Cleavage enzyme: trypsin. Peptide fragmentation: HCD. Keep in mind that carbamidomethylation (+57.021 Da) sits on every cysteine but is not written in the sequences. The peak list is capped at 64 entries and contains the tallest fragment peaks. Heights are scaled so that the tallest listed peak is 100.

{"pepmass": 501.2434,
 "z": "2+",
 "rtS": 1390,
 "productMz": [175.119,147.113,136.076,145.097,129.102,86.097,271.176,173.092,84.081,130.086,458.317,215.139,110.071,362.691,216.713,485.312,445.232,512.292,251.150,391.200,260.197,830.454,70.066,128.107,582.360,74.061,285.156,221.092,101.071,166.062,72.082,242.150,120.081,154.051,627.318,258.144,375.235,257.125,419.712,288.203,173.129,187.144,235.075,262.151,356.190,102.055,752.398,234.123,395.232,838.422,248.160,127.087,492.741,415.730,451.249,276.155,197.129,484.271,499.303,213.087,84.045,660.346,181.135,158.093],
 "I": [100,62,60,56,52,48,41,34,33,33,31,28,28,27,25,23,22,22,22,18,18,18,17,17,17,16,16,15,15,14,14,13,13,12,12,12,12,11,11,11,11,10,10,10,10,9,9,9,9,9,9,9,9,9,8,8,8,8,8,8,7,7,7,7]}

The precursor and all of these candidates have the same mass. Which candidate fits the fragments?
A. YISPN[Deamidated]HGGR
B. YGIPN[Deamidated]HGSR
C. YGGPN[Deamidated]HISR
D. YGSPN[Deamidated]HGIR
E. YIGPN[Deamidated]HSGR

Option C, YGGPN[Deamidated]HISR. b and y ion matches: 3 for A, 6 for B, 10 for C, 6 for D and 3 for E.

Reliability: near certain, 99%
Fragment assignments: y1 = 175.119; y2 = 262.151; y3 = 375.235; y4 = 512.292; y5 = 627.318; y6^2 = 362.691; y7^2 = 391.200; y8 = 838.422; y8^2 = 419.712; b2 = 221.092; y1-NH3 = 158.093; imm. P = 70.066; imm. L/I = 86.097; imm. H = 110.071; imm. Y = 136.076